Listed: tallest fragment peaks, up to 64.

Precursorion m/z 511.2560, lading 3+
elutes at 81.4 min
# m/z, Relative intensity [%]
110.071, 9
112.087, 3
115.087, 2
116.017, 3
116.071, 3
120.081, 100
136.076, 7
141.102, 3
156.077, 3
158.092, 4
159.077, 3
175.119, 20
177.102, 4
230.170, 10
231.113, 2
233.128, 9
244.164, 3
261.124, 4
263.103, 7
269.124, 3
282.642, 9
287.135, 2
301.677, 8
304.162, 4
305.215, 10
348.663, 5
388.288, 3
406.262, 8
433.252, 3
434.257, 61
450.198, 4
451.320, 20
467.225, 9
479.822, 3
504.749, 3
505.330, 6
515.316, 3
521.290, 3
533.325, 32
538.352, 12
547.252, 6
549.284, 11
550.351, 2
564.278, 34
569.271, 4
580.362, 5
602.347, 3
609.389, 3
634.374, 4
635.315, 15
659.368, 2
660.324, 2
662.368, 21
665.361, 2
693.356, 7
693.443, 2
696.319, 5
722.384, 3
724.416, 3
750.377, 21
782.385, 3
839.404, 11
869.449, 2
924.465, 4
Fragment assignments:
y1+ +R: 175.12
y2+ +E: 304.16
y3+ +Y: 467.23
y4+ +P: 564.28
y4++: 282.64
y5+ +A: 635.32
y6+ +F: 782.39
y7+ +G: 839.40
b1+ +[+304.2071]-E: 434.26
b2+ +V: 533.33
b3+ +C[+57.0215]: 693.36
b4+ +G: 750.38
y1-NH3+: 158.09
y2-NH3+: 287.14
y3-NH3+: 450.20
y4-NH3+: 547.25
b2-H2O+: 515.32
a1+: 406.26
a2+: 505.33
a3+: 665.36
a4+: 722.38
internal PY-CO: 233.13
internal PY: 261.12
imm R-NH3: 112.09
imm F: 120.08
imm Y: 136.08
intact tag: 305.22
Peptide call: [+304.2071]-EVC[+57.0215]GFAPYER (99%)
Modifications: a TMTpro tag on the N-terminus and carbamidomethylation on C3
Chemical formula: C62[13C]7H103N15[15N]2O20S
Calculated mass: 1530.7462 Da
Error: +0.0 ppm
Share of listed intensity explained: 68%
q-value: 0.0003
Protein match: Large ribosomal subunit protein eL36 (RPL36, Q9Y3U8)
Taxon: Homo sapiens
Measured neutral mass: 1530.746 Da
Order not shown by the fragments: none

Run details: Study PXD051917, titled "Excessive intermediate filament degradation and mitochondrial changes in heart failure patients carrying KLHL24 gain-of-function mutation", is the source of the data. The sample was obtained from Homo sapiens. Proteins were subjected to digestion with trypsin. Data were collected with HCD fragmentation on Orbitrap Exploris 480.